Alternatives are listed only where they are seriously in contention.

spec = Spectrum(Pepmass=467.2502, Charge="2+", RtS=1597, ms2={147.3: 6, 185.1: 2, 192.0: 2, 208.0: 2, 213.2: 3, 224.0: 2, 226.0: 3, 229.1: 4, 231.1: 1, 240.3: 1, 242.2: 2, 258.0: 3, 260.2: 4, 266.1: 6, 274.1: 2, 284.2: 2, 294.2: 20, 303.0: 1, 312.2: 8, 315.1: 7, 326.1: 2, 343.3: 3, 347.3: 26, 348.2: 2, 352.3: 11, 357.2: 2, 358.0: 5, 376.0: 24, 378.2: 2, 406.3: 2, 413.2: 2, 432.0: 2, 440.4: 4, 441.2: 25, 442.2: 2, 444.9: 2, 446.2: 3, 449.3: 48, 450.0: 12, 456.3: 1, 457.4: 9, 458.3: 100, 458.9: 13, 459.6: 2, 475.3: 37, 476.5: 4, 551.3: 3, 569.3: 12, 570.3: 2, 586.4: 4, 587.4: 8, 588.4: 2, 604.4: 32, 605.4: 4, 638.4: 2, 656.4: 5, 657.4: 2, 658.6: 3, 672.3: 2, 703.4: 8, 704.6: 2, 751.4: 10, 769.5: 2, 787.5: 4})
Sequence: ETVEQSLK
Confidence in the match: near certain
Other possibilities: n/a
PTMs: none
Chemical formula: C39H68N10O16
Precursor error: +4.7 ppm
Intensity explained: 57%
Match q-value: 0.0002
Precursor neutral mass: 932.486 Da
Residues whose order the peaks leave open: E1-T2
Explained peaks: 147.3 y1 | 260.2 y2 | 347.3 y3 | 475.3 y4 | 604.4 y5 | 703.4 y6 | 352.3 y6++ | 242.2 y2-H2O | 457.4 y4-H2O | 586.4 y5-H2O | 213.2 b2-H2O | 312.2 b3-H2O | 441.2 b4-H2O | 569.3 b5-H2O | 656.4 b6-H2O | 769.5 b7-H2O | 458.3 prec-H2O++ | 442.2 b4-H2O isotope | 476.5 y4 isotope | 605.4 y5 isotope | 704.6 y6 isotope

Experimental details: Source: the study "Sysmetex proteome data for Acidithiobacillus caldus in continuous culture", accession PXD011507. Sample origin: Acidithiobacillus caldus. The sample: strain: DSM 8584; genome: GCF_000175575.2; setting: axenic continuous culture, 38 °C; medium: Mackintosh basal salt medium with 5 mM potassium tetrathionate, pH 2.0. Protein digestion was performed with trypsin. Instrument = LTQ Orbitrap Elite; fragmentation = CID. Fragment m/z values are accurate only to about 0.5.